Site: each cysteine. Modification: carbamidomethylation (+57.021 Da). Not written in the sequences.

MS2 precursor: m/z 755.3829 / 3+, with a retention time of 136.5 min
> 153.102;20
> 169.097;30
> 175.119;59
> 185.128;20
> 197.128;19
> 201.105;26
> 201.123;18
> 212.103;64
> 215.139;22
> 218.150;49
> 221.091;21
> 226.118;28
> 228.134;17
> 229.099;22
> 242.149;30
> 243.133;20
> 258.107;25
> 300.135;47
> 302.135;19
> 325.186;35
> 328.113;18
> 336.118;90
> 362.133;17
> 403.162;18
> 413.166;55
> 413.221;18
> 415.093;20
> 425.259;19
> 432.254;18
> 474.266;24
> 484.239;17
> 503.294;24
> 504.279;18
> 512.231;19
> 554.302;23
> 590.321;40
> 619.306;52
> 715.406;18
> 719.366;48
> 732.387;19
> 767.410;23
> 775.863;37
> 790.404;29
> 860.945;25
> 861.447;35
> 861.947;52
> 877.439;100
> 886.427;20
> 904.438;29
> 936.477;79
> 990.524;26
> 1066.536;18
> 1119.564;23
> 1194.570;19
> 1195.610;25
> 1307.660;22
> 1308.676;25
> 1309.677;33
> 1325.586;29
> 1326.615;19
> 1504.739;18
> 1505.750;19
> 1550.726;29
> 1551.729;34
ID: QQYLLEELQEISAESASIGR - 0.99
Mods: none
Formula: C97H158N26O36
Intensity explained: 22%
Bonds covered: 10 of 19
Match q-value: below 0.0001
From protein: DUF2326 domain-containing protein (SPO1235, Q5LU23)
Order taken from the database: Q1-E7, L8-Q9, S17-G19
Assigned peaks: 175.119 [y1], 403.162 [b3-NH3], 432.254 [y4], 503.294 [y5], 590.321 [y6], 719.366 [y7], 790.404 [y8], 877.439 [y9], 886.427 [b7-H2O], 904.438 [b7], 990.524 [y10], 1119.564 [y11]

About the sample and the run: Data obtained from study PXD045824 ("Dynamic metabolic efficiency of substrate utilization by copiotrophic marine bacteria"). Organisms in this study: Alteromonas macleodii and Ruegeria pomeroyi DSS-3. Two copiotrophic marine bacteria, Ruegeria pomeroyi DSS-3 and Alteromonas macleodii MIT1002, were grown in batch culture on glucose, acetate, or both at equal carbon equivalents. Growth, uptake, respiration and gene and protein expression were followed through the growth cycle to understand determinants of bacterial growth and carbon use efficiency. Proteomes of biological triplicates were measured by label-free LC-MS/MS. Recorded for this sample: strain: DSS-3; material: cells; medium: acetate. Peptides were generated by digestion with trypsin. Measured on Orbitrap Fusion.